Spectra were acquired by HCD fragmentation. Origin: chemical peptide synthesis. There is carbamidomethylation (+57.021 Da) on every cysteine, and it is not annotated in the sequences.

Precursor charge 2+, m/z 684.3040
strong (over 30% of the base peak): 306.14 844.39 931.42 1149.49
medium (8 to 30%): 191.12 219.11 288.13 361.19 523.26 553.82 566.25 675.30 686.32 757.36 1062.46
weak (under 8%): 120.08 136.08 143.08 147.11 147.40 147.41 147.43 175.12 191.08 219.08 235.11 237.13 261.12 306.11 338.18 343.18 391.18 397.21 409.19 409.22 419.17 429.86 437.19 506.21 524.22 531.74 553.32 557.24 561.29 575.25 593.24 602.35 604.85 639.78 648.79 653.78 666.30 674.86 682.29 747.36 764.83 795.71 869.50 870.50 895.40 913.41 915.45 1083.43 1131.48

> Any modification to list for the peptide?
None to report.

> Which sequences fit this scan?
AFSMSSAYNAYR
Posterior probability: 99%
Alternative assignments: -

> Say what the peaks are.
- y8, 931.42
- y10, 1149.49
- b3, 306.14
- y7, 844.39
- a2, 191.12
- precursor-H2O²⁺, 675.30
- b2, 219.11
- b3-H2O, 288.13
- y5, 686.32
- y9, 1062.46
- y10-H2O²⁺, 566.25
- y6, 757.36
- y4, 523.26
- b4-H2O, 419.17
- immonium F, 120.08
- y10²⁺, 575.25
- y11²⁺, 648.79
- b5, 524.22
- b5-H2O, 506.21
- a4, 409.19
- y10-H2O, 1131.48
- internal-SM-CO, 191.08
- internal-SM, 219.08
- b4, 437.19
- y1, 175.12
- y2, 338.18
- y3, 409.22
- y11-H2O²⁺, 639.78
- y8-H2O, 913.41
- immonium Y, 136.08
- internal-FS, 235.11
- internal-SMS, 306.11
- y9²⁺, 531.74
- b6-H2O, 593.24
- b7, 682.29

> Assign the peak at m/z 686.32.
That's y5 at m/z 686.32, in other words the last 5 residues (YNAYR), charge 1+.

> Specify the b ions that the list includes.
b2, b3, b4, b5 and b7.